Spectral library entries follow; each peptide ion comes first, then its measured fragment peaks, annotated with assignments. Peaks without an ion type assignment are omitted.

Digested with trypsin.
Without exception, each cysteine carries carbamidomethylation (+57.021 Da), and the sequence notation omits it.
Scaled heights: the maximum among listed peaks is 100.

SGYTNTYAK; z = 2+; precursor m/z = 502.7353
129.102 13 y1-H2O
136.073 60 immonium Y
145.058 11 b2
147.111 8 y1
201.124 6 y2-NH3
218.147 14 y2
265.115 6 internal-YT
308.122 19 b3
317.144 11 internal-TNT
381.217 9 y3
409.175 11 b4
450.217 15 y8-H2O++
482.255 12 y4
596.303 31 y5
679.334 7 y6-H2O
697.359 100 y6
769.302 9 b7-H2O
842.406 7 y7-H2O
860.404 58 y7
899.421 13 y8-H2O
917.432 22 y8
Match confidence: secure, 99%